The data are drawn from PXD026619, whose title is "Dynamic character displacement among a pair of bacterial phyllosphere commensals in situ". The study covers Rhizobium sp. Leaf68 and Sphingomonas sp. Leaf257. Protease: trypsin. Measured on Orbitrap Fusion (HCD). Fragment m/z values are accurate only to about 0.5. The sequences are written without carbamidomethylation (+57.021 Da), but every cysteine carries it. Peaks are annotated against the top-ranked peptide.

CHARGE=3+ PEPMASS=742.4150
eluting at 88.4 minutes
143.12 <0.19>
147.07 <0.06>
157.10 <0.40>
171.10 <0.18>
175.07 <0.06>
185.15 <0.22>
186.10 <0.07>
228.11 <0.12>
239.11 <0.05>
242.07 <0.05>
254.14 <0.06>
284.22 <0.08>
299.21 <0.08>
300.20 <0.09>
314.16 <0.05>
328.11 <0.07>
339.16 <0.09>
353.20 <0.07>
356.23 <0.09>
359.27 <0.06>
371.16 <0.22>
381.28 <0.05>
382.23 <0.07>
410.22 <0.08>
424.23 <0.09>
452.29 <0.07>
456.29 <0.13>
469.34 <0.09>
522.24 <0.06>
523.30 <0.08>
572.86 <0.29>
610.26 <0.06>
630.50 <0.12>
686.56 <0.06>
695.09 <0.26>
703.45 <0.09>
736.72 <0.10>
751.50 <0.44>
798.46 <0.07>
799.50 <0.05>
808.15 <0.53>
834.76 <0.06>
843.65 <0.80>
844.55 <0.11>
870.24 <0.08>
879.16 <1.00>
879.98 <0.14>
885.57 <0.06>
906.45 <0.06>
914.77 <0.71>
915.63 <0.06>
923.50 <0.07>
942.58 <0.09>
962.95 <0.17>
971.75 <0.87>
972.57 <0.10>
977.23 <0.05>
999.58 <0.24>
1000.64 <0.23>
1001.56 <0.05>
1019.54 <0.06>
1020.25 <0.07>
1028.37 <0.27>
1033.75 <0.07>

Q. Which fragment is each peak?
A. 175.07 is y1 | 703.45 is y6 | 572.86 is y10 2+ | 630.50 is y11 2+ | 695.09 is y12 2+ | 751.50 is y13 2+ | 808.15 is y14 2+ | 843.65 is y15 2+ | 879.16 is y16 2+ | 914.77 is y17 2+ | 971.75 is y18 2+ | 1028.37 is y19 2+ | 171.10 is b2 | 284.22 is b3 | 469.34 is b5 | 157.10 is y1-H2O | 381.28 is b4-NH3 | 452.29 is b5-NH3 | 522.24 is b6-H2O | 523.30 is b6-NH3 | 143.12 is a2 | 736.72 is parent-H2O 3+

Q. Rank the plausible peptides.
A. GLLNAAALIEDGRLDAIKSER (prob. 99%)

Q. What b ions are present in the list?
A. b2, b3 and b5.

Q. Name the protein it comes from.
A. Xylose isomerase (xylA, A0ABU5LPV6, Sphingomonas sanguinis), residues 367 to 387; the same sequence is also encoded elsewhere (other genes: 1).

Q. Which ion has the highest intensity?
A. Identity of m/z 879.16: y16 2+ - the last 16 residues (AALIEDGRLDAIKSER), charge 2+.

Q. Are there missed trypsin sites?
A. Cleavage did not occur after R13 and K18; the total is 2.